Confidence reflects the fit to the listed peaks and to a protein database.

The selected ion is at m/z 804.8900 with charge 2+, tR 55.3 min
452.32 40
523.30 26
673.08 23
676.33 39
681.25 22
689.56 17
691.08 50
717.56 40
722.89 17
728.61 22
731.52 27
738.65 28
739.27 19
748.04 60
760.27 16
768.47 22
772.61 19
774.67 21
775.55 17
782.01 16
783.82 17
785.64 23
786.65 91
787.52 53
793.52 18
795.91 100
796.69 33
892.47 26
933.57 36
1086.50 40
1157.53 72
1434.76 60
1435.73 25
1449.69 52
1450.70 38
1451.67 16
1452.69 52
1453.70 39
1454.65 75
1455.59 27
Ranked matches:
1) [TMTpro]-FAGHSEAGGGSGDR [probable]
Calculated monoisotopic mass: 1607.7613 Da
Precursor mass error: +2.6 ppm
Explained intensity: 36%
Cleavages seen: 5 of 13
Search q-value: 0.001
Protein: Serine/threonine-protein kinase PAK 4 (PAK4, O96013)
Organism: Homo sapiens
Precursor neutral mass: 1607.765 Da
Peaks accounted for:
452.32 40 b1
523.30 26 b2
673.08 23 none
676.33 39 y8
681.25 22 none
689.56 17 a4
691.08 50 none
717.56 40 b4
722.89 17 none
728.61 22 none
731.52 27 none
738.65 28 none
739.27 19 none
748.04 60 none
760.27 16 none
768.47 22 none
772.61 19 none
774.67 21 none
775.55 17 none
782.01 16 none
783.82 17 none
785.64 23 none
786.65 91 none
787.52 53 none
793.52 18 none
795.91 100 prec-H2O^2
796.69 33 none
892.47 26 y10
933.57 36 b6
1086.50 40 y12
1157.53 72 y13
1434.76 60 b13
1435.73 25 b13 13C
1449.69 52 none
1450.70 38 none
1451.67 16 none
1452.69 52 none
1453.70 39 none
1454.65 75 none
1455.59 27 none

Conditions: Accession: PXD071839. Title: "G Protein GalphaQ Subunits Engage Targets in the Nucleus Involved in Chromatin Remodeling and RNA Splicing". The specimen is from Homo sapiens. Sample details: strain: HEK293A; material: cells; extract: streptavidin pulldown of biotinylated proteins; multiplexed conditions: Galphaq(Q209L)-TurboID, Galphaq(wild type)-TurboID, TurboID-CaaX control. The enzyme used for digestion was trypsin. Instrument: Orbitrap Fusion; fragmentation: CID. Fragment m/z values are accurate only to about 0.5.